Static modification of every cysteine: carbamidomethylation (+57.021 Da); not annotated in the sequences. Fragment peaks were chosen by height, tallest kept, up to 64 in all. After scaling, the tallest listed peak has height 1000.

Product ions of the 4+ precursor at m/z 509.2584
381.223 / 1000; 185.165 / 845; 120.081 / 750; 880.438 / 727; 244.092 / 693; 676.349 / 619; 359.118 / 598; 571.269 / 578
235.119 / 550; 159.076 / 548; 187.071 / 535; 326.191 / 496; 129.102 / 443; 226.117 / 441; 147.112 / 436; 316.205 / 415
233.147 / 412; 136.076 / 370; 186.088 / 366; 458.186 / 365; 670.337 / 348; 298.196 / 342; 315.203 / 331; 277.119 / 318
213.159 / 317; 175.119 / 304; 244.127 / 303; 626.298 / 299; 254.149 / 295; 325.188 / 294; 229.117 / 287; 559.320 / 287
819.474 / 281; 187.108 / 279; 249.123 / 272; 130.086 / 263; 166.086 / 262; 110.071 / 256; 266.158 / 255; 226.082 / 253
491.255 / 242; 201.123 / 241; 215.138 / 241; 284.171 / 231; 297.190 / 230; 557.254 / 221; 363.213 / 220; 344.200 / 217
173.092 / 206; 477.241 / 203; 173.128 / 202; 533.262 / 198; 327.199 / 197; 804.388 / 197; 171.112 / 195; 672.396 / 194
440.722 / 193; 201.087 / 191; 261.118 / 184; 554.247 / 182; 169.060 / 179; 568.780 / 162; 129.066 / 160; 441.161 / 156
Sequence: VINEDVIDAGQGFGTHPHK - almost certain
Modified residues: none; Molecular formula: C89H136N26O29; Monoisotopic mass: 2032.9967 Da; Bonds covered: 12 of 18; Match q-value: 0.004; Neutral mass: 2033.004 Da; Order not shown by the fragments: V1-I2, E4-D5, G10-Q11, G12-F13, G14-H16
Identified fragments:
ion	m/z
y1	147.112
y2	284.171
y3	381.223
y6	676.349
y8	880.438
y8++	440.722
y10++	533.262
y11++	568.780
y12++	626.298
b2	213.159
b3	327.199
b5	571.269
b6	670.337
y1-H2O	129.102
y1-NH3	130.086
y2-H2O	266.158
y3-H2O	363.213
b5-NH3	554.247
a2	185.165
internal DAG	244.092
internal NED	359.118
internal NEDV	458.186
Imm-H	110.071
Imm-F	120.081

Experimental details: Protease: trypsin. Mass spectrometer: Q Exactive. Fragmentation method: HCD.